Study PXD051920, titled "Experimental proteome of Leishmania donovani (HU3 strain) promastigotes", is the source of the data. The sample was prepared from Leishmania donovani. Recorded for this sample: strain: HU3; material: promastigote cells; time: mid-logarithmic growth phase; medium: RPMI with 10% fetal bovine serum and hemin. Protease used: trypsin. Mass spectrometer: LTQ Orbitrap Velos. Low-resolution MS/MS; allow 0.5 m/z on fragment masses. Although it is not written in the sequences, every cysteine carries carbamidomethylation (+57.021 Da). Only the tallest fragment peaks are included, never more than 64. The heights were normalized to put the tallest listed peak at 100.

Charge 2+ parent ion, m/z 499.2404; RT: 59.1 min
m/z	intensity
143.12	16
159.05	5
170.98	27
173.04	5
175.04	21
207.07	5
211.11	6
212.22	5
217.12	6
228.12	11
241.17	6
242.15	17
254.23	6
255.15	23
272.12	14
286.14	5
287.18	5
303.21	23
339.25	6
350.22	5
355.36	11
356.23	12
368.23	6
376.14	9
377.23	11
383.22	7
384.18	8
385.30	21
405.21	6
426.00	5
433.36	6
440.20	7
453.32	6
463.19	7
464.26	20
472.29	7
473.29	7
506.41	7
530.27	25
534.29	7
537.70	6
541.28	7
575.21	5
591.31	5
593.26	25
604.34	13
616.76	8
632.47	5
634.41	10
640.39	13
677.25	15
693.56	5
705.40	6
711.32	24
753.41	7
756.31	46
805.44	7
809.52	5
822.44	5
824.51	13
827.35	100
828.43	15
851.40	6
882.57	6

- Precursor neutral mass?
  By the relation M = (m/z − 1.00728) × 2, M is 996.466 Da.

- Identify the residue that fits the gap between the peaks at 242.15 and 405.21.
  Observed 163.06, residue mass 163.06, matched to tyrosine (Y).

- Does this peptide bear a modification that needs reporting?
  No, there is none to report.

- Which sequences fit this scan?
  GIAYEGMEK, probability 0.99

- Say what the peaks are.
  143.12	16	a2
159.05	5	n/a
170.98	27	b2
173.04	5	n/a
175.04	21	n/a
207.07	5	n/a
211.11	6	n/a
212.22	5	n/a
217.12	6	n/a
228.12	11	n/a
241.17	6	n/a
242.15	17	b3
254.23	6	n/a
255.15	23	n/a
272.12	14	n/a
286.14	5	n/a
287.18	5	n/a
303.21	23	n/a
339.25	6	n/a
350.22	5	n/a
355.36	11	n/a
356.23	12	n/a
368.23	6	n/a
376.14	9	n/a
377.23	11	a4
383.22	7	n/a
384.18	8	n/a
385.30	21	n/a
405.21	6	b4
426.00	5	n/a
433.36	6	n/a
440.20	7	n/a
453.32	6	n/a
463.19	7	n/a
464.26	20	y4
472.29	7	n/a
473.29	7	n/a
506.41	7	n/a
530.27	25	n/a
534.29	7	b5
537.70	6	n/a
541.28	7	n/a
575.21	5	y5-H2O
591.31	5	b6
593.26	25	y5
604.34	13	n/a
616.76	8	n/a
632.47	5	n/a
634.41	10	n/a
640.39	13	n/a
677.25	15	n/a
693.56	5	n/a
705.40	6	n/a
711.32	24	n/a
753.41	7	n/a
756.31	46	y6
805.44	7	n/a
809.52	5	n/a
822.44	5	n/a
824.51	13	n/a
827.35	100	y7
828.43	15	y7 13C
851.40	6	b8
882.57	6	n/a

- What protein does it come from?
  Stress-inducible protein STI1 homolog (CGC20_29875, A0A504XIH4), residues 213 to 221 (shared; other genes: 1).